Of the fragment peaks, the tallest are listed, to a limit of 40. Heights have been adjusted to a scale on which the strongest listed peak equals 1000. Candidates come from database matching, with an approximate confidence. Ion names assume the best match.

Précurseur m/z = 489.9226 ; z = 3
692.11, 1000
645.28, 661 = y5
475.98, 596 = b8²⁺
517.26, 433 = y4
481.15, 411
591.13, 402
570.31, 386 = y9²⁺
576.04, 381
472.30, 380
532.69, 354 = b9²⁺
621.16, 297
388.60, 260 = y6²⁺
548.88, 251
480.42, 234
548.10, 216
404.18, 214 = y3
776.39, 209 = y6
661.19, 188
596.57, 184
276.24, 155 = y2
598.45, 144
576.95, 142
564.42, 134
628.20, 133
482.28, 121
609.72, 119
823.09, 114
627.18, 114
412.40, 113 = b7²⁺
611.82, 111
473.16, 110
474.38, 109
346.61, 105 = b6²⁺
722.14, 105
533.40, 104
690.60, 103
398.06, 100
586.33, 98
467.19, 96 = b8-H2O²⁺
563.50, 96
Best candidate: KLSEYAMQLQEK [firm, 99%]
Error: +1.4 ppm | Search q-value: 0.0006 | From protein: Small ribosomal subunit protein uS4 (rpsD, A0A2T5IR70) | Protein positions: 43-54

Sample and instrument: The sample was sourced from Trichococcus patagoniensis. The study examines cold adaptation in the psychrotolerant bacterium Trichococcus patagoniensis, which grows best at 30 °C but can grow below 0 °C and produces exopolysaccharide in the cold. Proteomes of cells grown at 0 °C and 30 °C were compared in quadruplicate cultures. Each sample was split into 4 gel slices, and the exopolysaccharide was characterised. Experimental condition: strain: DSM 18806T; material: cells; treatment: growth at 0 °C; extract: French press lysate, in-gel tryptic digest; fraction: gel slice d. The enzyme used for digestion was trypsin. Tandem mass spectra were obtained on LTQ Orbitrap by means of CID fragmentation. Fragment masses are of low resolution, good to about 0.5 m/z.